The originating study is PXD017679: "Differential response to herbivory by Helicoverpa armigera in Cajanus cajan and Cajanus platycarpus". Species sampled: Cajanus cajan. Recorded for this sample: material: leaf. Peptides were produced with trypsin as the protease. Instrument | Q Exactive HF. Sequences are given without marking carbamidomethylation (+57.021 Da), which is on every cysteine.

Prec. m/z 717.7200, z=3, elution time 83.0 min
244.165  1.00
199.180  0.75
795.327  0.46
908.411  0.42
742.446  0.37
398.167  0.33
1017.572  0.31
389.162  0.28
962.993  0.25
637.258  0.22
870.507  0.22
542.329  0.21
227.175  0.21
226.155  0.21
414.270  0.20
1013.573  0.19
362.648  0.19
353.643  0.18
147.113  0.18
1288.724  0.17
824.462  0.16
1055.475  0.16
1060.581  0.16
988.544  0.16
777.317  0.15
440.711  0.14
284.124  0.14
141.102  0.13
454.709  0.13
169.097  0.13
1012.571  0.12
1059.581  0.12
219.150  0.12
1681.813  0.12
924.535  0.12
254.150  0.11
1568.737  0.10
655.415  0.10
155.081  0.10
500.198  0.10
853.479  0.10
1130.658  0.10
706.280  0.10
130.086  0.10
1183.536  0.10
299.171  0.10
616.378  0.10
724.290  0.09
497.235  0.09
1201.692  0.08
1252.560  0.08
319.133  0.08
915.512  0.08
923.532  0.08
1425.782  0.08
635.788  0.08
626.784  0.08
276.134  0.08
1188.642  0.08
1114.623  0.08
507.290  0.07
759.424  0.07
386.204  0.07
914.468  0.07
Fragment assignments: y1 (147.113); y2 (244.165); y4 (414.270); y5 (542.329); y6 (655.415); y7 (742.446); y8 (870.507); y9 (1017.572); y10 (1130.658); y11 (1201.692); y12 (1288.724); y13 (1425.782); y17^2+ (914.468); y18^2+ (962.993); b2 (227.175); y1-NH3 (130.086); y2-H2O (226.155); y8-NH3 (853.479); a2 (199.180); internal PA-CO (141.102); internal PA (169.097); internal FQ (276.134); internal PAD (284.124); internal IQG (299.171); internal SIQG (386.204); internal PADSE (500.198); internal PADSEH (637.258)
Best hit: ILPADSEHSAIFQSIQGLPK - very strong, 99%
Chemical formula: C97H155N25O30
Share of listed intensity explained: 52%
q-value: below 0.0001
Protein: 1-deoxy-D-xylulose-5-phosphate reductoisomerase (KK1_043698, A0A151QY97)
Location: 223-242
Species: Cajanus cajan
Order not shown by the fragments: A4-E7, G17-L18